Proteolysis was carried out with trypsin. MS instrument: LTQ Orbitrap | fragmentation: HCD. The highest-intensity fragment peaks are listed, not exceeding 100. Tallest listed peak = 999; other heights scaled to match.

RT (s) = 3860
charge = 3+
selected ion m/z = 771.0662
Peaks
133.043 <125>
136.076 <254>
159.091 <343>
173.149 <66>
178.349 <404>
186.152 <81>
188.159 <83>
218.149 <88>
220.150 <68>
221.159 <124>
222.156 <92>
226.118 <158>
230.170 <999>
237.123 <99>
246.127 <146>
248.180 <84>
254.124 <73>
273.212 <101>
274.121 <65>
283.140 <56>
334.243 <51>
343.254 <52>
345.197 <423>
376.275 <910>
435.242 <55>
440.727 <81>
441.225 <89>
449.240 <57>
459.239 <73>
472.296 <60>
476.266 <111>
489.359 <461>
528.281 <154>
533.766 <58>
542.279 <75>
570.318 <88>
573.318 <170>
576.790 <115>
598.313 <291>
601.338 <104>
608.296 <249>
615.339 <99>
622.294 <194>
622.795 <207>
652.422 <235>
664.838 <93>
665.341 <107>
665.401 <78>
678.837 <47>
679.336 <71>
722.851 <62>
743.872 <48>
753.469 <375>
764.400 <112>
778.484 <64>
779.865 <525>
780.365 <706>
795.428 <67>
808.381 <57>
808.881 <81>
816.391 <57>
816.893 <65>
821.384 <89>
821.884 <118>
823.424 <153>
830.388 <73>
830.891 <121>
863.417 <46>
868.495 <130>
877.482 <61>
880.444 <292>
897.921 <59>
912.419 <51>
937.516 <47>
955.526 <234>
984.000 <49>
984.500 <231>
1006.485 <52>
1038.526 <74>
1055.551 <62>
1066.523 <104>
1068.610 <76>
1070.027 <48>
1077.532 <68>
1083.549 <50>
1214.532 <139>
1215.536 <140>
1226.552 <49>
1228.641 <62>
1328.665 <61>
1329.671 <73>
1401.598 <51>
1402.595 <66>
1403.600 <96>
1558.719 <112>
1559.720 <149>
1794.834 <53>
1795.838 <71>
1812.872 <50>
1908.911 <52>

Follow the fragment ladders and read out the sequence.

Charge 3+ and m/z 771.0662 put the neutral mass of the precursor at 2310.177 Da.

The y ions, taken from the C-terminus, build up from water plus a proton (19.018):
y1 376.275: +357.257 = K(+229.16)
y2 489.359: +113.084 = L/I
y3 652.422: +163.063 = Y
y4 753.469: +101.047 = T
y5 868.495: +115.026 = D
y6 955.526: +87.031 = S
y7 1068.610: +113.084 = L/I
y8 1228.641: +160.031 = C(+57.02)
Going from the last y ion to the whole peptide (MH+): 1082.54 = a gap that this step does not resolve

b ions in order from the N-terminus, measured from a proton (1.007):
b1 345.197: +344.190 = D with the terminal +229.16
b2 459.239: +114.042 = N
b3 615.339: +156.100 = R
b ion 1083.549: +468.210 = a gap that this step does not resolve
b ion 1558.719: +475.170 = a gap that this step does not resolve

Putting the steps together: (tmt)-DNR<gap 468.210>C(cam)LSDTYLK(tmt). This is not a full sequence. Read L as L or I.

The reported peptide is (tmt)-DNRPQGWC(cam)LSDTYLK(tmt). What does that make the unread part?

468.210: PQGW, 468.212 by calculation
Its calculated mass is 2310.183 Da, and the precursor gives 2310.177.

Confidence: 0.99
Peak annotations:
cleaved tag	230.170
y(1)	376.275
b(11)^2+ 13C	780.365
b(11)^2+	779.865
y(2)	489.359
b(1)	345.197
y(4)	753.469
W immonium	159.091
b(6)-NH3	880.444
b(3)-NH3	598.313
Y immonium	136.076
y(3)	652.422
y(6)	955.526
b(8)^2+ 13C	622.795
b(8)^2+	622.294
int. PQ	226.118
b(5)-NH3	823.424
b(11) 13C	1559.720
int. C(cam)L-CO	246.127
y(5)	868.495
C(cam) immonium	133.043
b(12)^2+ 13C	830.891
b(12)-H2O^2+ 13C	821.884
b(11)	1558.719
b(7)-NH3	1066.523
b(3)	615.339
b(12)-H2O^2+	821.384
b(2)-H2O	441.225
b(6)-NH3^2+	440.727
y(7)	1068.610
b(7)^2+	542.279
b(12)^2+	830.388
b(2)	459.239
b(9)^2+ 13C	679.336
int. C(cam)L	274.121
y(8)	1228.641
a(7)	1055.551
b(7)-NH3^2+	533.766
b(6)^2+	449.240
int. PQG	283.140
b(7)	1083.549
y(14)^2+	984.000
b(8)-NH3	1226.552
b(9)^2+	678.837
y(6)-H2O	937.516